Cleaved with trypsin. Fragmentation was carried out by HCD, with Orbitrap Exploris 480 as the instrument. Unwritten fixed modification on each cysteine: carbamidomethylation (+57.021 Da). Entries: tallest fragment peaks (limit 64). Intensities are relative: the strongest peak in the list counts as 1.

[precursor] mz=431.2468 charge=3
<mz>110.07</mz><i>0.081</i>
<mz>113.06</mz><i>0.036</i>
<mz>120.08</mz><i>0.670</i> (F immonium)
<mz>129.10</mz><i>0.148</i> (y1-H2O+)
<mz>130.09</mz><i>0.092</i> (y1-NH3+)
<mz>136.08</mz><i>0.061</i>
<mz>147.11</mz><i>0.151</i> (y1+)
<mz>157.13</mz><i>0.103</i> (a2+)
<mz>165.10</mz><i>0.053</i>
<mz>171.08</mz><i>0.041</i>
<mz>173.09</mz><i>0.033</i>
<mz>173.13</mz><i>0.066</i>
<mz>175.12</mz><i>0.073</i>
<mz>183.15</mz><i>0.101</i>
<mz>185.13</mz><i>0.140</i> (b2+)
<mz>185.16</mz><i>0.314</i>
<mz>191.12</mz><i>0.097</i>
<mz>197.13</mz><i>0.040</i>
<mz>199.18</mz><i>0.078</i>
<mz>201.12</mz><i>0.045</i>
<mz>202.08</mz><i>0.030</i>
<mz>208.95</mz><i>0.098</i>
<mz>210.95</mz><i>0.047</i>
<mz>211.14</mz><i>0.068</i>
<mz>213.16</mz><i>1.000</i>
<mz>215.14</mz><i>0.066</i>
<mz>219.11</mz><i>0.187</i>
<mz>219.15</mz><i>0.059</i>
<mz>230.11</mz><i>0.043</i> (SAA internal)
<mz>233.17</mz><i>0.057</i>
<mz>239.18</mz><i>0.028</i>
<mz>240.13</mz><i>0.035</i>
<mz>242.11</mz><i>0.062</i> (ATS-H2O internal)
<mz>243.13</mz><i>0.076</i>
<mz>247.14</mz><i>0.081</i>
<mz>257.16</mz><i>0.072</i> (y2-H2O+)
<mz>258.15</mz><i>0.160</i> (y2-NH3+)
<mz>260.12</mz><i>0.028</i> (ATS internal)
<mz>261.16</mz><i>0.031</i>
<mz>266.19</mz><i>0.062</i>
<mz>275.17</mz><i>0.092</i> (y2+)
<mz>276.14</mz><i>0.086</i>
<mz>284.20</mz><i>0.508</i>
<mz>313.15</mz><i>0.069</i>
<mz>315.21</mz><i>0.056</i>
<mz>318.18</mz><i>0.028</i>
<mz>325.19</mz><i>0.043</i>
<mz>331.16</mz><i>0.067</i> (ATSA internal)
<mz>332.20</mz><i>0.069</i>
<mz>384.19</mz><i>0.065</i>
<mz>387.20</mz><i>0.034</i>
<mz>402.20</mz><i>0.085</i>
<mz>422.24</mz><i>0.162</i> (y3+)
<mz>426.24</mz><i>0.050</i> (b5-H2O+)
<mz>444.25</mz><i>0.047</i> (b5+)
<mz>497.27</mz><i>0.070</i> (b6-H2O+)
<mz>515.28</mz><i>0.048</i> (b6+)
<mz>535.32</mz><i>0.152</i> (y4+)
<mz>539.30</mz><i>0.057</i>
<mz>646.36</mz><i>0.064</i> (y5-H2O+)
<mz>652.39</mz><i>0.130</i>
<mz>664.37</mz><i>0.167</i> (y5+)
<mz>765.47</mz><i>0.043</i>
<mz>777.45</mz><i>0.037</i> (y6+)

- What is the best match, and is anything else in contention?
    IATSAALELFQK [99%]

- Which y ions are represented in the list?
  y1, y2, y3, y4, y5 and y6.